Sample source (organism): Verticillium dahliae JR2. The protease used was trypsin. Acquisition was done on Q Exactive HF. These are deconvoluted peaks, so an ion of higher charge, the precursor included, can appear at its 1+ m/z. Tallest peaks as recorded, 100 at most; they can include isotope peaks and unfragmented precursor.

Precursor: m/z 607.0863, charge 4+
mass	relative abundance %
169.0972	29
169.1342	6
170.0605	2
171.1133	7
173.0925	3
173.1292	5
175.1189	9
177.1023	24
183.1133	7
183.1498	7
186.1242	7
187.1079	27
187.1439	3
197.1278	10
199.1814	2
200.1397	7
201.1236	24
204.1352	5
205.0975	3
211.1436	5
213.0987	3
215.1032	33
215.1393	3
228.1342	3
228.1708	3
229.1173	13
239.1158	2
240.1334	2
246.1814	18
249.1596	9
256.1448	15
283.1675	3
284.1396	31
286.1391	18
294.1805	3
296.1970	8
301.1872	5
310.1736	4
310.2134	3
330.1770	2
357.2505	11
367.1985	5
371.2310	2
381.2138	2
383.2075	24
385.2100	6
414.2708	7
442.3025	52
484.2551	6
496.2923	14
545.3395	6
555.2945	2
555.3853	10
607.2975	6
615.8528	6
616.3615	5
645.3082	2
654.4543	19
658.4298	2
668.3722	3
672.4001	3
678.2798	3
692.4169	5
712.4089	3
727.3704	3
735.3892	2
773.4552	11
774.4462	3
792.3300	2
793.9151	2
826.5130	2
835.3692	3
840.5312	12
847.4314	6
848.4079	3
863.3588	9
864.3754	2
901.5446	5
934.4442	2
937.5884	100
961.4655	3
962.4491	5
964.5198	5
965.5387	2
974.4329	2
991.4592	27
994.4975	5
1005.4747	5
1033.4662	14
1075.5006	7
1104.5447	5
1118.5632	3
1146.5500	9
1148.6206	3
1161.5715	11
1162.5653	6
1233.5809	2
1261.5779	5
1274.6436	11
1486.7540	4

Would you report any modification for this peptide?
No.

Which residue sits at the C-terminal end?
Lysine, i.e. K.

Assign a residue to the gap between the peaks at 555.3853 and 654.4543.
A residue mass of 99.0684, that of valine (V), matches the observed gap of 99.0690.

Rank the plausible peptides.
#1 VDLGIGAYRDDNAKPWVLPVVK - 99%

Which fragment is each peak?
173.1292 (y3^2+) | 187.1079 (a2) | 215.1032 (b2) | 228.1342 (int GIG) | 228.1708 (y2-H2O) | 246.1814 (y2) | 286.1391 (int DLG) | 296.1970 (int PVV) | 310.1736 (b3-H2O) | 310.2134 (int VLP) | 367.1985 (b4-H2O) | 383.2075 (int PWV) | 385.2100 (b4) | 442.3025 (y4) | 496.2923 (int PWVL) | 555.3853 (y5) | 645.3082 (b12^2+) | 654.4543 (y6) | 692.4169 (int PWVLPV) | 840.5312 (y7) | 937.5884 (y8) | 964.5198 (y17^2+)

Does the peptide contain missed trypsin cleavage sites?
1: after R9.

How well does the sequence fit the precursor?
By calculation the m/z is 607.0864, which means an error of -0.2 ppm.

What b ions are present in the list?
b2, b4 and b12.